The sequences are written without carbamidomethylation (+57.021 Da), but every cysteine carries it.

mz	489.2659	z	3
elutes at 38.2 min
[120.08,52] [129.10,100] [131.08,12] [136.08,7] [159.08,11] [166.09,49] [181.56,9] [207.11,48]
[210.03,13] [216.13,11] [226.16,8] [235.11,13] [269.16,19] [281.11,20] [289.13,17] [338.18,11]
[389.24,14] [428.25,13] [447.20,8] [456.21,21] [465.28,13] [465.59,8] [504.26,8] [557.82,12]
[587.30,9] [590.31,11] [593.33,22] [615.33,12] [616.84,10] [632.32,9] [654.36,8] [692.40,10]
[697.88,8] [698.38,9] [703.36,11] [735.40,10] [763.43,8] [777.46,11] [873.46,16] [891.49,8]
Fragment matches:
  166.09 y1
  281.11 y2
  593.33 y5
  692.40 y6
  763.43 y7
  891.49 y9
  590.31 y11^2+
  654.36 y12^2+
  697.88 y13^2+
  465.59 y13^3+
  159.08 b2
  447.20 b4
  632.32 b6
  703.36 b7
  873.46 b9
  557.82 b11^2+
  338.18 y6-NH3^2+
  269.16 b3-H2O
  131.08 a2
  216.13 internal SK
  289.13 internal KC
  428.25 internal KLAD
  504.26 internal SKCK
  120.08 F immonium
  698.38 y13^2+ iso1
Candidate sequences:
#1 ASKCKGAAVKLADF (prob. 99%)
Mods: only the fixed ones
Elemental formula: C64H108N18O19S
Bonds covered: 12 of 13

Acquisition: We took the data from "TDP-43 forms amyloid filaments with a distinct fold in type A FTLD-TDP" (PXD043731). Biological source: Homo sapiens. The study determines cryo-EM structures of assembled TDP-43 filaments from prefrontal cortex of individuals with type A FTLD-TDP. Mass spectrometry of the sarkosyl-insoluble, pronase-treated filament fraction was used to identify post-translational modifications of assembled TDP-43. The two runs are STAGE-tip fractions of chymotryptic digests; there is no control group. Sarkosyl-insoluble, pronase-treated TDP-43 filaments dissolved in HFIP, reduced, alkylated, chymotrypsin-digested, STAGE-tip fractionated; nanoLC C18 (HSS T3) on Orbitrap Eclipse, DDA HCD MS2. The digesting enzyme was chymotrypsin. Fragmentation was carried out by HCD, with Orbitrap Eclipse as the instrument.